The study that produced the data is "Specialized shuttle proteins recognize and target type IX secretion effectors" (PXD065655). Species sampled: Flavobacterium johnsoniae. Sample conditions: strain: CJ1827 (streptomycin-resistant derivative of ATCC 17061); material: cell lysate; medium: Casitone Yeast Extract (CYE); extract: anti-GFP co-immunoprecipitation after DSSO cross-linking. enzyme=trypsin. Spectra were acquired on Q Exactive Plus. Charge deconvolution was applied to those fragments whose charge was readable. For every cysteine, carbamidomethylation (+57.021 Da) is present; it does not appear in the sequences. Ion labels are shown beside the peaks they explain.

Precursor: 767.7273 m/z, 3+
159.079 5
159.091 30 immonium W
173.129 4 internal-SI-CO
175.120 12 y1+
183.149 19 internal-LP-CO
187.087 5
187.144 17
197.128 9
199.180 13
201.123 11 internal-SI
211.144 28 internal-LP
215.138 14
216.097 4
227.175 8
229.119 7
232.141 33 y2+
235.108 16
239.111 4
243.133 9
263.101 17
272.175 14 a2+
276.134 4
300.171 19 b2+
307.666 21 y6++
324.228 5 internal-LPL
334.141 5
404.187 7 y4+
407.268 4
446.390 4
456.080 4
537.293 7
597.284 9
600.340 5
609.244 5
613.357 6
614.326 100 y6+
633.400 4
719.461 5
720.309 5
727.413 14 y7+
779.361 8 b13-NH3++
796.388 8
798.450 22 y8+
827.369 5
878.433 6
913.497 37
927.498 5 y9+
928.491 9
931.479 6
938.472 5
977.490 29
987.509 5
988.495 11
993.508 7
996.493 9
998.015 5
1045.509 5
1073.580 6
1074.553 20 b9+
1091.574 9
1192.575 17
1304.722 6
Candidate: LWYDKPASIWNEALPLGN(+0.98)GR (0.90)
Modified residues: deamidation on N18
Theoretical neutral mass: 2300.1590 Da
Matched intensity: 49%
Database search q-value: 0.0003
Order taken from the database: L1-W2, Y3-I9, W10-N11, P15-L16, G17-N18